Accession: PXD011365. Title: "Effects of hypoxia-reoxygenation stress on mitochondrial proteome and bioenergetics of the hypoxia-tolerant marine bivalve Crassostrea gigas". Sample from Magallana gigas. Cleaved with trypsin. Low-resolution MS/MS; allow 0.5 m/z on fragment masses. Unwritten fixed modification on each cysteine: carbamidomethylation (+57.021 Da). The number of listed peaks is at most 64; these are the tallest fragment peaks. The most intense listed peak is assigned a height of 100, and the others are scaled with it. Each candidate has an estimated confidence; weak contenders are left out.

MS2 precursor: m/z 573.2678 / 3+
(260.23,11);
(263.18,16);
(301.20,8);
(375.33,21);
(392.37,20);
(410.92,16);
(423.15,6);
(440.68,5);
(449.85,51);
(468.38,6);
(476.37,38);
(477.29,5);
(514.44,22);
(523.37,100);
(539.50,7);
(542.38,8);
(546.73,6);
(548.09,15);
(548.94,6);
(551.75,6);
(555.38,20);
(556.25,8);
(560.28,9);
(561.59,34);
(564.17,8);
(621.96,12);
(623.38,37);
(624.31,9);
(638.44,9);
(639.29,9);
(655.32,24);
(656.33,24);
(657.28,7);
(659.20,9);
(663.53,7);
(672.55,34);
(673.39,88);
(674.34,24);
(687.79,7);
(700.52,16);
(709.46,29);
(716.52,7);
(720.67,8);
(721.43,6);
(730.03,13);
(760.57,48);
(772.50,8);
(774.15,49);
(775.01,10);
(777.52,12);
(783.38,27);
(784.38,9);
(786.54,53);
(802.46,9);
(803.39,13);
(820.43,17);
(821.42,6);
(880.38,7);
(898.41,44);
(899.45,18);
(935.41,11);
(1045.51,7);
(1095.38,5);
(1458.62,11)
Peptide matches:
- NWTTGLFDCFTDIK, probability 99%
Modified residues: only the fixed ones
Molecular formula: C78H112N18O24S
Error: -0.1 ppm
Share of listed intensity explained: 77%
Bonds covered: 11 of 13
Precursor neutral mass: 1716.782 Da
Fragment ions:
523.37  y8++
673.39  b6+
786.54  b13++
449.85  y7++
898.41  y7+
476.37  y4+
623.38  y5+
672.55  b11++
709.46  y12++
783.38  y6+
656.33  b6-NH3+
674.34  b6+ iso1
655.32  b6-H2O+
514.44  y8-H2O++
375.33  y3+
392.37  y6++
899.45  y7+ iso1
820.43  b7+
410.92  b7++
700.52  y12-H2O++
548.09  b9++
803.39  b7-NH3+
730.03  b12++
777.52  b13-H2O++
621.96  b10++
935.41  b8+
1458.62  b12+
260.23  y2+
624.31  y5+ iso1
659.20  y11++
802.46  y13++ or b7-H2O+
784.38  y6+ iso1
560.28  b5+
542.38  b5-H2O+
301.20  b2+
657.28  b6-NH3+ iso1
663.53  b11-H2O++
539.50  b9-H2O++
1045.51  y8+
880.38  y7-H2O+
468.38  b8++
821.42  b7+ iso1
1095.38  b9+
477.29  y4+ iso1
440.68  y7-H2O++